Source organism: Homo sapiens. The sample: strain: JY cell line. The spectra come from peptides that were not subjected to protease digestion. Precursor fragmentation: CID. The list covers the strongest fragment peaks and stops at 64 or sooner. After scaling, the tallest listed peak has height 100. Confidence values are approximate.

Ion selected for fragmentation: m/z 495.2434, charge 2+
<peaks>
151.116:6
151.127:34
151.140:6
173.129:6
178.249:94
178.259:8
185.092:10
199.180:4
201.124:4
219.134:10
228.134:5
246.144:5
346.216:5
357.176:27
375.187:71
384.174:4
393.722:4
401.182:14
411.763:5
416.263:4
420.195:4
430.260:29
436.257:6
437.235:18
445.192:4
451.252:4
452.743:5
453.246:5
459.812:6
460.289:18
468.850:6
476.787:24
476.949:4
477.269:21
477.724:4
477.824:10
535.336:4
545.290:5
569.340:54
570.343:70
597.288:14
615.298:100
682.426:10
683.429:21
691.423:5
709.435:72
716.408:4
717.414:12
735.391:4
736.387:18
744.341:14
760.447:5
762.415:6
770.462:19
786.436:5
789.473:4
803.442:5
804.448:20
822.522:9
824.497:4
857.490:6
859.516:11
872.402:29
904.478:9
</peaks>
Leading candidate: SLDEGIEQV
Probability: 0.99
Runners-up: none close
PTMs: none; Monoisotopic mass: 988.4713 Da; Share of listed intensity explained: 27%; Cleavages seen: 5 of 8; Measured neutral mass: 988.472 Da; Order taken from the database: S1-L2, D3-E4, G5-I6
Peak annotations: {"a2": 173.129, "b2": 201.124, "y2-H2O": 228.134, "y2": 246.144, "y3-H2O": 357.176, "y3": 375.187, "b4": 445.192, "y5": 545.290, "b6-H2O": 597.288, "b6": 615.298, "b7": 744.341, "b8": 872.402}